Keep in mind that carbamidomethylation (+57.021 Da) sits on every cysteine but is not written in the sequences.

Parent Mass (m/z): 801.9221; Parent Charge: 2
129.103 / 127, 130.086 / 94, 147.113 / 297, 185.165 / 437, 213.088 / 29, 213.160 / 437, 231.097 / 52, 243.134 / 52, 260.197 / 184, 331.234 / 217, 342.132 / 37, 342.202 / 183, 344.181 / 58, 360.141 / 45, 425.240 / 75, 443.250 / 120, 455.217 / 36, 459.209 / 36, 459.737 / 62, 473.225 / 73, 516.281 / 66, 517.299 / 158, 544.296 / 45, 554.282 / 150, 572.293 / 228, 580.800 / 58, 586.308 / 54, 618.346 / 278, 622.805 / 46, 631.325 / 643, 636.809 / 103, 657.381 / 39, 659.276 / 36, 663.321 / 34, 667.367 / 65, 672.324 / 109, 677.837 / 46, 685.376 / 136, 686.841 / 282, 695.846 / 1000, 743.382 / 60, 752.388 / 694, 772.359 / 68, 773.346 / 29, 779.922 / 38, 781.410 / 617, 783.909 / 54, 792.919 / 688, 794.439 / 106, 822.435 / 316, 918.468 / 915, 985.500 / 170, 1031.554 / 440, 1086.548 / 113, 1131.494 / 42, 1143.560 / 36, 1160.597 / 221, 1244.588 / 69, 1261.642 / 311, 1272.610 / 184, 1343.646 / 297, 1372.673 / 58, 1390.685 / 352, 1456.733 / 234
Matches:
1. VLETELHYTGEALK, very high
Intensity explained: 96%
Residues the ladder does not order: none
Peak annotations:
y1-H2O 129.103
y1-NH3 130.086
y1 147.113
a2 185.165
int(ET-H2O) 213.088
b2 213.160
int(ET) 231.097
int(LE) 243.134
y2 260.197
y3 331.234
int(ETE-H2O) 342.132
b3 342.202
int(LET) 344.181
int(ETE) 360.141
b4-H2O 425.240
b4 443.250
y8^2+ 459.737
int(LETE) 473.225
y9^2+ 516.281
y5 517.299
a5 544.296
b5-H2O 554.282
b5 572.293
y10^2+ 580.800
y6 618.346
y11^2+ 631.325
b11^2+ 636.809
a6 657.381
b12-H2O^2+ 663.321
b6-H2O 667.367
b12^2+ 672.324
b6 685.376
y12-H2O^2+ 686.841
y12^2+ 695.846
y13-H2O^2+ 743.382
y13^2+ 752.388
y7 781.410
precursor-H2O^2+ 792.919
a7 794.439
b7 822.435
y8 918.468
b8 985.500
y9 1031.554
b9 1086.548
b10 1143.560
y10 1160.597
y11 1261.642
b11 1272.610
b12 1343.646
y12-H2O 1372.673
y12 1390.685
b13 1456.733

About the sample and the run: Method used for fragmentation: HCD. Sample: chemically synthesised peptides.